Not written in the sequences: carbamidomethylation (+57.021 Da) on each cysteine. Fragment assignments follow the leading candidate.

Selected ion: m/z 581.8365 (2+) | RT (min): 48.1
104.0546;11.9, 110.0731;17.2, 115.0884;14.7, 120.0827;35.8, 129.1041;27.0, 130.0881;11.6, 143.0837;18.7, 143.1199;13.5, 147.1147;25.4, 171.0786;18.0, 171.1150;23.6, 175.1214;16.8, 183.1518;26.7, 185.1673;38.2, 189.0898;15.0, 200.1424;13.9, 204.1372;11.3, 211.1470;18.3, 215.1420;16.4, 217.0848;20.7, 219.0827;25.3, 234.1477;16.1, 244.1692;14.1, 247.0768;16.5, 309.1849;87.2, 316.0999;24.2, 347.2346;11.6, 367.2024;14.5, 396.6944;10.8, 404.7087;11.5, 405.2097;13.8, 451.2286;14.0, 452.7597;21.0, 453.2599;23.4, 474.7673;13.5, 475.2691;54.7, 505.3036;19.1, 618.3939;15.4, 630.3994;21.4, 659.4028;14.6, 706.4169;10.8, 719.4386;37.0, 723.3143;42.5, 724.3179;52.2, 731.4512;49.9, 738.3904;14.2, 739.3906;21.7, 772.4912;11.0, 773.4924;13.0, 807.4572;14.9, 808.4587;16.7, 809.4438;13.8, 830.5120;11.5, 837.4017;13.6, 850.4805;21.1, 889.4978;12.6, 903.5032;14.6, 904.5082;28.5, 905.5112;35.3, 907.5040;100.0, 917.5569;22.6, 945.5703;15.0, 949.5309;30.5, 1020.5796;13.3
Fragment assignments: {"y1+": 147.11, "y3+": 347.23, "y5+": 505.30, "y6+": 618.39, "y7+": 719.44, "y8+": 850.48, "y9+": 907.50, "y10+": 1020.58, "b2+": 143.08, "y1-H2O+": 129.10, "y1-NH3+": 130.09, "y9-H2O+": 889.50, "a2+": 115.09, "imm M": 104.05}
Top candidate: AAIGMTLTGTVK (prob. 99%)
Modifications: none; Molecular formula: C50H91N13O16S; Precursor error: +13.5 ppm; Organism: Carnobacterium divergens

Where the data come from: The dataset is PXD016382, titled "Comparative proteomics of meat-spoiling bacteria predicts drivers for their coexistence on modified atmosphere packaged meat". Experimental condition: material: bacterial cells; medium: meat simulation medium; time: exponential growth phase. The protein sample was treated with trypsin for digestion. Spectra from Q Exactive HF-X, fragmentation method HCD.